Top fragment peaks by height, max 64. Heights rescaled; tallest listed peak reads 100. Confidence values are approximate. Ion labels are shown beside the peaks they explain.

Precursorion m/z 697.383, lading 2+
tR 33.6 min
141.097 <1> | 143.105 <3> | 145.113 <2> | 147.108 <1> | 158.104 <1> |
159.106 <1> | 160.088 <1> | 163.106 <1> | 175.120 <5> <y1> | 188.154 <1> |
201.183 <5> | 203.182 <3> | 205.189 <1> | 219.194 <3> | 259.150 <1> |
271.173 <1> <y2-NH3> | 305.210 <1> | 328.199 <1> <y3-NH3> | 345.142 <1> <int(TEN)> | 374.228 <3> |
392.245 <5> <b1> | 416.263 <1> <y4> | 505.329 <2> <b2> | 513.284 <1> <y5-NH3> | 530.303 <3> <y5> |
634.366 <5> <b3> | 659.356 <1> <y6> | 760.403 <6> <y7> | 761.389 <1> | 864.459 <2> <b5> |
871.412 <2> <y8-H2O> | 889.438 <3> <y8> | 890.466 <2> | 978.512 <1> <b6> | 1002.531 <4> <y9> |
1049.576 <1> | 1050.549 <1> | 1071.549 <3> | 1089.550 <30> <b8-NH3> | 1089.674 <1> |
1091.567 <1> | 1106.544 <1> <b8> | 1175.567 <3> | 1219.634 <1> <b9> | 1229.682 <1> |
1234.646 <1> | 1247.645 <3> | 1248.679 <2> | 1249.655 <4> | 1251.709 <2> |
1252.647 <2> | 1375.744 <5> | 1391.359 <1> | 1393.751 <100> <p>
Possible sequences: {"(itraq8)-SLETENAGLR": "99%"}
PTMs: an iTRAQ 8-plex tag on the N-terminus
Chemical formula: C51[13C]7H100N17[15N]O21
Calculated mass: 1392.7516 Da
Share of listed intensity explained: 74%
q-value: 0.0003
Source protein: Prelamin-A/C (LMNA, P02545)
Position in protein: 51-60
Protein's organism: Homo sapiens
Measured neutral mass: 1392.751 Da
Residues whose order the peaks leave open: A7-G8

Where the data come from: The analysed material came from Homo sapiens. Experimental condition: strain: Calu-3; material: cells. Digestion: trypsin. The spectra were recorded on TripleTOF 5600.